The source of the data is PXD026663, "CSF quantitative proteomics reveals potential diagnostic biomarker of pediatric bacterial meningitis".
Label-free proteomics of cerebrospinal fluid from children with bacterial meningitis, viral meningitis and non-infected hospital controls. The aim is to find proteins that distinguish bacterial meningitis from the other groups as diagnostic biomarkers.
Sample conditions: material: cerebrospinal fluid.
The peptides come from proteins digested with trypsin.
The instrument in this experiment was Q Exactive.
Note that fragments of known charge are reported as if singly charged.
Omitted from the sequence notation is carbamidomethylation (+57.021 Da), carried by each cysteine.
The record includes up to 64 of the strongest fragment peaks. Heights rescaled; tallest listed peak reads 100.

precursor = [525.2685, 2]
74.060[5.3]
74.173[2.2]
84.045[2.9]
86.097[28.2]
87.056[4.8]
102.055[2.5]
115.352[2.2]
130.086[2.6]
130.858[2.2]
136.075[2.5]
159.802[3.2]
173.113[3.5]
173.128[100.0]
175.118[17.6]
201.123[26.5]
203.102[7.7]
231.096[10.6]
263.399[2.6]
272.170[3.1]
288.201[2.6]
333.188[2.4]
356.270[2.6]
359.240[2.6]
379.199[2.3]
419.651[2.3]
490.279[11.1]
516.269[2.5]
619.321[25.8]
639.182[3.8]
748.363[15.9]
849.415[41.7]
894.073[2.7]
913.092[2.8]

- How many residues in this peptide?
  It contains 9 residues.

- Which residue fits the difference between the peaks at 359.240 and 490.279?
  The spacing of 131.039 matches methionine (M), whose residue mass is 131.040.

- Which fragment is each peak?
  m/z 175.118: y1 +R
m/z 288.201: y2 +L
m/z 359.240: y3 +A
m/z 490.279: y4 +M
m/z 619.321: y5 +E
m/z 748.363: y6 +E
m/z 849.415: y7 +T
m/z 201.123: b2 +SL
m/z 173.128: a2
m/z 203.102: internal-TE-CO
m/z 231.096: internal-TE
m/z 74.060: imm(T)
m/z 84.045: imm(E-H2O)
m/z 86.097: imm(L/I)
m/z 102.055: imm(E)

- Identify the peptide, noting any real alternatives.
  SLTEEMALR
Probability correct: 0.99

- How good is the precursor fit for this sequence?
  The calculated m/z equals 525.2684; accordingly, the error equals +0.1 ppm.